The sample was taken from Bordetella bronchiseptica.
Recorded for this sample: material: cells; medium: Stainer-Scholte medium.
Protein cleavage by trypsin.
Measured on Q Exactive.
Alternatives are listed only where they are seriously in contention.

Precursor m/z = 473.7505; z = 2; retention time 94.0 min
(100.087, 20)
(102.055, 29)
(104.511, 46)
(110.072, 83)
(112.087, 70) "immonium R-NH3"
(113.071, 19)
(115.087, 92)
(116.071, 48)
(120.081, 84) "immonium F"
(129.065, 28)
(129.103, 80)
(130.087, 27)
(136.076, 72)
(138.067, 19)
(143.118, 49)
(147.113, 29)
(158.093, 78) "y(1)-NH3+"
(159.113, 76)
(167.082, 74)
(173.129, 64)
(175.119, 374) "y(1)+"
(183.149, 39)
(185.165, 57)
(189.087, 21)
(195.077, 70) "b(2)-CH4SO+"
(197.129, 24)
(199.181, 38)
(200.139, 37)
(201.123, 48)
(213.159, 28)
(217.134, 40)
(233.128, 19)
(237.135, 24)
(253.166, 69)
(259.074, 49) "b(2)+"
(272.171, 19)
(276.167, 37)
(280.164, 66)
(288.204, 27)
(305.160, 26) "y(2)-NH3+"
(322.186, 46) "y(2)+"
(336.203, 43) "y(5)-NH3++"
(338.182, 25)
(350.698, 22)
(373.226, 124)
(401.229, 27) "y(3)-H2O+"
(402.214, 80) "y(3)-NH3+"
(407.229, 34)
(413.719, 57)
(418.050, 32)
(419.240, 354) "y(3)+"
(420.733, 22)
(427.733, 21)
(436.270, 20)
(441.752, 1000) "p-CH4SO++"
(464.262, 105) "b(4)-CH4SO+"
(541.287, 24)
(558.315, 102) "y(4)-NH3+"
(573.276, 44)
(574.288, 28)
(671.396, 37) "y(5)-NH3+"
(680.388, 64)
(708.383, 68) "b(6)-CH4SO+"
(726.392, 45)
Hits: {"(-17.03)-QM(+15.99)IRPFR": 0.98}
Modified residues: cyclisation to pyroglutamate on the N-terminus and oxidation on M2
Molecular formula: C42H67N13O10S
Monoisotopic mass: 945.4855 Da
Mass error: +1.0 ppm
Matched intensity: 57%
Bond coverage: 4 of 6
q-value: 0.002
Protein match: oxoglutarate dehydrogenase (succinyl-transferring) (sucA, A0ABR4RIU2)
Precursor neutral mass: 945.486 Da
Residues the ladder does not order: Q1-M2, I3-R4